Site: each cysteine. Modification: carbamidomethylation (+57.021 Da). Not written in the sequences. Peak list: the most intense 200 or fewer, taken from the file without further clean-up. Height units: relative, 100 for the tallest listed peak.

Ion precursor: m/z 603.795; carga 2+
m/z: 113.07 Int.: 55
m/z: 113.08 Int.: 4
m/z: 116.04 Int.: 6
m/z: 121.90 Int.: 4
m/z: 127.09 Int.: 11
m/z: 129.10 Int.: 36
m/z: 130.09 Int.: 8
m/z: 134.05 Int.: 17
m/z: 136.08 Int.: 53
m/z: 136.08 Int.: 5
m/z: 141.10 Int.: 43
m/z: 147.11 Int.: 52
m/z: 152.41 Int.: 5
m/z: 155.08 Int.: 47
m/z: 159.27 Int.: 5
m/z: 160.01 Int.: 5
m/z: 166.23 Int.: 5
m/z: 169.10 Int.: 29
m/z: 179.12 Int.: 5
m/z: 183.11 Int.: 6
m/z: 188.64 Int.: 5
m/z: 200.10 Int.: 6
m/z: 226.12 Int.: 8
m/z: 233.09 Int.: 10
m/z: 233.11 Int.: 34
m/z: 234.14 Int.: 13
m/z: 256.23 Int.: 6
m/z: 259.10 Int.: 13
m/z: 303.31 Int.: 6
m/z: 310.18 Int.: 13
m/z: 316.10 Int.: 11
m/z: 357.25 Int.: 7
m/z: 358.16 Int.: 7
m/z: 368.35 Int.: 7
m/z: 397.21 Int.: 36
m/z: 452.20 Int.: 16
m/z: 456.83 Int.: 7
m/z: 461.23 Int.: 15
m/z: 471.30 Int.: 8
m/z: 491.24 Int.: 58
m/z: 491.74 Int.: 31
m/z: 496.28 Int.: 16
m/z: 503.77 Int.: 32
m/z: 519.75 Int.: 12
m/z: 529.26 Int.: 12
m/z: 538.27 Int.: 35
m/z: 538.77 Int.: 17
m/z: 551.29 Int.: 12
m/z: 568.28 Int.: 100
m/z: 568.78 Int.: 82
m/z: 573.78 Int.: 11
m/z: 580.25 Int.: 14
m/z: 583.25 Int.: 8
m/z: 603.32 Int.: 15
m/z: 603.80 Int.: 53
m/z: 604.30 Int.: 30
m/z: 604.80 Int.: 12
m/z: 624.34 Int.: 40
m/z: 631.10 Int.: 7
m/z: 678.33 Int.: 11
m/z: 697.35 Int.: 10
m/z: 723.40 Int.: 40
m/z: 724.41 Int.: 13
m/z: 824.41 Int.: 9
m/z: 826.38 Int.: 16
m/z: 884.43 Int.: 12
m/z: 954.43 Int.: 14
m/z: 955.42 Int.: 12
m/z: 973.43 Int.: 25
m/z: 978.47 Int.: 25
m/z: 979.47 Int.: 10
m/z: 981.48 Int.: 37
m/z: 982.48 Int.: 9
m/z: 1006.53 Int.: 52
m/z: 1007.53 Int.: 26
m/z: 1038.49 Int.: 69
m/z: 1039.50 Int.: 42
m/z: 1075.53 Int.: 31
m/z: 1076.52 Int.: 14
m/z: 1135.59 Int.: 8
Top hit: APGPCVQ(+0.98)VSYK (confidence 99%)
Mods: deamidation on Q7; Chemical formula: C53H83N13O17S; Backbone bonds with an ion: 8 of 10; Source protein: Interleukin-27 receptor subunit alpha (IL27RA, Q6UWB1); Protein positions: 257-267; Order not fixed by the main ion series: C5-Q7
Matched peaks: y10++ (568.28) | y10++ iso1 (568.78) | y9+ (1038.49) | y8++ (491.24) | immonium Y (136.08) | prec++ (603.80) | y1+ (147.11) | internal PG (155.08) | a2+ (141.10) | y9+ iso1 (1039.50) | y8+ (981.48) | y1-H2O+ (129.10) | y3+ (397.21) | y8++ iso1 (491.74) | prec++ iso1 (604.30) | b2+ (169.10) | y4+ (496.28) | y2+ (310.18) | y9++ (519.75) | prec++ iso2 (604.80) | y7+ (884.43) | internal PG-CO (127.09) | y8+ iso1 (982.48) | y1-NH3+ (130.09) | b3+ (226.12)

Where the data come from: Organism: Homo sapiens. Proteins were digested with trypsin. Fragmented using HCD.